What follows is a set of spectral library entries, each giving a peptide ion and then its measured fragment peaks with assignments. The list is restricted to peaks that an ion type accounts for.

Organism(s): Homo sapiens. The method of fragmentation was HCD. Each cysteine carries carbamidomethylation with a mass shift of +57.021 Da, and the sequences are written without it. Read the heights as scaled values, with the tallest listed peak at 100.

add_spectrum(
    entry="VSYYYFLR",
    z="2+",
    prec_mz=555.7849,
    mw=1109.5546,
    m_z=[86.097, 120.081, 136.076, 159.113, 169.097, 175.119, 187.107, 271.178, 288.203, 299.138, 327.135, 332.161, 414.167, 418.241, 435.273, 598.335, 761.396, 924.459, 993.479, 1011.498],
    i=[81, 30, 100, 28, 2, 22, 16, 2, 7, 19, 9, 7, 3, 2, 14, 45, 45, 46, 3, 42],
    ann=["immonium L/I", "immonium F", "immonium Y", "a2", "b2-H2O", "y1", "b2", "y2-NH3", "y2", "int. YY-CO", "int. YY", "b3-H2O", "int. SYY", "y3-NH3", "y3", "y4", "y5", "y6", "y7-H2O", "y7"]
)
Posterior probability: 0.99

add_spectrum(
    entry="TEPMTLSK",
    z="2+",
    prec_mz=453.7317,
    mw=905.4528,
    m_z=[129.102, 130.086, 147.112, 187.144, 201.105, 203.102, 213.086, 215.138, 216.133, 229.100, 231.097, 233.095, 234.144, 302.169, 312.137, 329.683, 330.147, 338.687, 347.228, 430.263, 443.231, 448.275, 530.263, 561.304, 579.315, 658.355, 676.367],
    i=[8, 3, 5, 2, 13, 97, 3, 3, 5, 13, 42, 2, 14, 2, 13, 5, 21, 44, 9, 5, 8, 28, 6, 3, 18, 9, 100],
    ann=["y1-H2O", "y1-NH3", "y1", "int. TL-CO", "int. PM-CO", "a2", "b2-H2O", "int. TL", "y2-H2O", "int. PM", "b2", "int. MT", "y2", "int. TLS", "int. PMT-H2O", "y6-H2O(2+)", "int. PMT", "y6(2+)", "y3", "y4-H2O", "int. PMTL", "y4", "int. PMTLS", "y5-H2O", "y5", "y6-H2O", "y6"]
)
Posterior probability: 0.99

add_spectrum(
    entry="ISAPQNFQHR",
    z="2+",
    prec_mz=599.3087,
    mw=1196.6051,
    m_z=[110.071, 173.128, 175.119, 183.113, 198.123, 201.123, 226.118, 244.165, 254.149, 312.177, 340.162, 406.693, 415.206, 440.235, 455.219, 463.732, 490.740, 499.251, 533.763, 534.257, 542.768, 587.303, 684.323, 701.347, 752.346, 812.377, 829.404, 909.435, 926.457, 997.495, 1084.524],
    i=[3, 4, 11, 20, 3, 6, 11, 3, 12, 7, 3, 5, 4, 6, 7, 100, 3, 21, 2, 2, 7, 10, 2, 26, 2, 3, 14, 4, 49, 9, 9],
    ann=["immonium H", "a2", "y1", "b2-H2O", "int. PQ-CO", "b2", "int. PQ", "a3", "b3-H2O", "y2", "int. PQN", "y6-NH3(2+)", "y6(2+)", "y3", "y7-NH3(2+)", "y7(2+)", "y8-NH3(2+)", "y8(2+)", "y9-H2O(2+)", "y9-NH3(2+)", "y9(2+)", "y4", "y5-NH3", "y5", "int. PQNFQH", "y6-NH3", "y6", "y7-NH3", "y7", "y8", "y9"]
)
Posterior probability: 0.99